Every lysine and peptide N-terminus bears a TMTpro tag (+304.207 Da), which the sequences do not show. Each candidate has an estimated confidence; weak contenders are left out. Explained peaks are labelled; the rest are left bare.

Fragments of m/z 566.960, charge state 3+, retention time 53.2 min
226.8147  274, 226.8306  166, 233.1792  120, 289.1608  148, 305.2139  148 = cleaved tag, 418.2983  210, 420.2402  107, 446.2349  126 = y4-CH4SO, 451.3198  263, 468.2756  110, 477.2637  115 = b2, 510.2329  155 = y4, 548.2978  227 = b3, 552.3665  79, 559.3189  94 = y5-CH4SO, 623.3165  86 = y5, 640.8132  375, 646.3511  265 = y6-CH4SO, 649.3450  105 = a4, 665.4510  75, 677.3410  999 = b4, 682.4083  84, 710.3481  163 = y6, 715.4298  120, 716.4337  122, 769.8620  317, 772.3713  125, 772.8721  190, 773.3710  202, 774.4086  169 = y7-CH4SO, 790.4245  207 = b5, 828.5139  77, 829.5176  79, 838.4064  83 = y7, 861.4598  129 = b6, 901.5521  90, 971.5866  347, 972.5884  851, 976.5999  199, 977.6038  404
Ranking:
* GDAELAQSISM[Oxidation]TR [99%]
Mods: oxidation on M11 | Backbone bonds with an ion: 8 of 12 | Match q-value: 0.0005 | Neutral mass: 1697.858 Da | Residues the ladder does not order: G1-D2, S10-R13

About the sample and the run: The peptides result from digestion with trypsin. Spectra from Orbitrap Fusion Lumos.